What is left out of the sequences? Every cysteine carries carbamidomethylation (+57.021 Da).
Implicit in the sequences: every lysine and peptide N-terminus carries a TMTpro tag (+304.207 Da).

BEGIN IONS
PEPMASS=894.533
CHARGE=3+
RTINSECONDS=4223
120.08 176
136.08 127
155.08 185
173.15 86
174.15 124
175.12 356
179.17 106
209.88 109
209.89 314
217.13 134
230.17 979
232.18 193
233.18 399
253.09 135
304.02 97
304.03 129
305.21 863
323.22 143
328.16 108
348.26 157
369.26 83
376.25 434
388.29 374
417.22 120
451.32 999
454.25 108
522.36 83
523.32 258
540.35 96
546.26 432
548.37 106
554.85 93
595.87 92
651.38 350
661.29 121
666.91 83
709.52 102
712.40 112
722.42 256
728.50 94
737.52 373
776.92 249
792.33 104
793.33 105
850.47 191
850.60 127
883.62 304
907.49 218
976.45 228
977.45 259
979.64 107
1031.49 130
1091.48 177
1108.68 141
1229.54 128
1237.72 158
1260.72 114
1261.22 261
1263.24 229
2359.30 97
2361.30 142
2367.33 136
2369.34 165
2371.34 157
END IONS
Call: KLEEEGEEFVKK (high, 99%)
Formula: C97[13C]28H205N19[15N]8O35 | Calculated mass: 2680.5794 Da
Annotated peaks: 451.32 is y_1; 305.21 is cleaved tag; 737.52 is b_1; 883.62 is y_2; 776.92 is b_8++; 907.49 is y_10-H2O++; 120.08 is immonium F; 1237.72 is b_5; 1108.68 is b_4; 850.60 is b_2; 712.40 is b_7++; 979.64 is b_3; 709.52 is a_1; 554.85 is b_4++; 369.26 is b_1++

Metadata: The sample analysed here came from Rattus norvegicus. Tissue lysed in RIPA buffer with inhibitors; SP3 digestion with trypsin; TMTpro 16-plex labelling; two fractions; nano-LC (UltiMate 3000, NanoMate ESI) on Q Exactive HF, top-15 data-dependent acquisition. Sample details: strain: Wistar (RjHan:WI), male; material: liver; fraction: 2. Digestion of the proteins employed trypsin. Acquisition: HCD on Q Exactive HF.